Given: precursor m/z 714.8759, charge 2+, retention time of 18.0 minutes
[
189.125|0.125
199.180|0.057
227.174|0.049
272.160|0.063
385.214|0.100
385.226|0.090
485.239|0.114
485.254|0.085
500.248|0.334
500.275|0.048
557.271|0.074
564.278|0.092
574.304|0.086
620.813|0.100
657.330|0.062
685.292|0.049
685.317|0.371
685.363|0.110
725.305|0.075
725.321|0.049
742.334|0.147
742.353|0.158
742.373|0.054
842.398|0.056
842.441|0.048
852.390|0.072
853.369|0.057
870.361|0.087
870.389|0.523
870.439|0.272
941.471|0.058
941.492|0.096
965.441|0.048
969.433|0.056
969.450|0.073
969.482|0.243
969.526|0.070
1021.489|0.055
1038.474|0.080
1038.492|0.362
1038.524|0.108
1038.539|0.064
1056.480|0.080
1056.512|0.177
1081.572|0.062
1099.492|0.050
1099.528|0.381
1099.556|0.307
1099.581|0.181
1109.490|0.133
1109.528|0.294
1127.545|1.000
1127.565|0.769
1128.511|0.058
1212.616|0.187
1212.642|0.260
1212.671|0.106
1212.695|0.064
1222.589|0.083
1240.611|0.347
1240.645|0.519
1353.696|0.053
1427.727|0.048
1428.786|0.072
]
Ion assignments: b(11) = 1127.545 | b(12) = 1240.645 | b(6) = 685.317 | b(10)-H2O = 1038.492 | b(4) = 500.248 | a(11) = 1099.556 | b(11)-H2O = 1109.528 | a(12) = 1212.642 | b(9) = 969.482 | b(10) = 1056.512 | b(7) = 742.353 | y(2) = 189.125 | b(9)^2 = 485.239 | b(3) = 385.214 | b(12)^2 = 620.813 | b(11)^2 = 564.278 | b(5) = 557.271 | b(8)-H2O = 852.390 | internal-SAI = 272.160 | a(6) = 657.330 | internal-IL-CO = 199.180 | b(8)-NH3 = 853.369 | b(13) = 1353.696 | b(7)-NH3 = 725.321 | internal-IL = 227.174
Match: RIDDGQGQVSAILG
Posterior probability: 99%
Alternative assignments: n/a
Mods: none | Chemical formula: C59H101N19O22 | Theoretical neutral mass: 1427.7369 Da | Precursor mass error: +0.3 ppm | Share of listed intensity explained: 50% | Bond coverage: 10 of 13 | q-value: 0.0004 | Protein's organism: Homo sapiens | Neutral mass: 1427.737 Da

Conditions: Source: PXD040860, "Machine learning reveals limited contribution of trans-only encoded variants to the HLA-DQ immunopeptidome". Species: Homo sapiens. Experimental condition: run type: fraction series; strain: IHW09090; material: HLA-homozygous B lymphoblastoid cells; medium: RPMI with 15% fetal bovine serum and sodium pyruvate; extract: HLA-DQ-bound peptides (SPVL3 antibody affinity eluate); fraction: RP-HPLC fraction 20. These peptides were analyzed without prior protease digestion. The experiment used TripleTOF 5600 as its mass spectrometer.